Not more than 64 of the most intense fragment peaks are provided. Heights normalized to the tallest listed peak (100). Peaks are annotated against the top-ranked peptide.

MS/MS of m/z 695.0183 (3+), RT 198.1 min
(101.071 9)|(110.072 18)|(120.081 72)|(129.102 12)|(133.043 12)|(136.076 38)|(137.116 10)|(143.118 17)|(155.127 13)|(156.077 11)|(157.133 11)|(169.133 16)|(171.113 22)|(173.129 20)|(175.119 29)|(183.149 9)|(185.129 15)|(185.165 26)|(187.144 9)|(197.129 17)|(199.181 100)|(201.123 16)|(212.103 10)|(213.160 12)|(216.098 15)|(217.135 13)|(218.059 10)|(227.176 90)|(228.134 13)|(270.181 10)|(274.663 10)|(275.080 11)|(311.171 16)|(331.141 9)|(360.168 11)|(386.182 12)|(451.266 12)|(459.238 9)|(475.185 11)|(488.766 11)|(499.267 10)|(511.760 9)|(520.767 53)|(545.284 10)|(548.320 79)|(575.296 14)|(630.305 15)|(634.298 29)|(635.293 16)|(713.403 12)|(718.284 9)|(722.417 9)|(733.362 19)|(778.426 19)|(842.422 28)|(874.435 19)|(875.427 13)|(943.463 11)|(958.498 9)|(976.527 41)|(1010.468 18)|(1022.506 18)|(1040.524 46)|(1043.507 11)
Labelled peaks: 199.181 a2+; 227.176 b2+; 548.320 y4+; 120.081 imm. F; 520.767 y8++; 1040.524 y8+; 976.527 y8-CH4SO+; 136.076 imm. Y; 175.119 y1+; 842.422 y6+; 185.165 int LV-CO; 171.113 int GL; 778.426 y6-CH4SO+; 733.362 y12-H2O++; 1022.506 y8-H2O+; 143.118 int GL-CO; 216.098 int NT; 228.134 int LN; 133.043 imm. C(cam); 451.266 y3+; 213.160 int LV; 713.403 b7+; 488.766 y8-CH4SO++; 943.463 y7+; 275.080 int GC(+57.02)G; 218.059 int GC(+57.02); 274.663 y4++; 270.181 int LVG; 331.141 int C(+57.02)GL; 511.760 y8-H2O++
Candidate sequences:
* LLVGC(+57.02)GLNTDPTM(+15.99)FPYLR: 90%
Modifications: carbamidomethylation on C5 and oxidation on M13; Elemental formula: C93H147N23O27S2; Calculated mass: 2082.0278 Da; Explained intensity: 65%; From protein: 5'-3' exonuclease PLD4 (PLD4, Q96BZ4); Position in protein: 375-392; Protein's organism: Homo sapiens; Measured neutral mass: 2082.033 Da

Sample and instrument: Sample organism: Homo sapiens. Recorded for this sample: material: formalin-fixed paraffin-embedded tumor tissue; clinical group: diffuse large B-cell lymphoma; mixed: patient tumor and super-SILAC cell line standard; extract: tryptic peptides, strong anion exchange fractionation. enzyme=trypsin. The fragmentation method was HCD.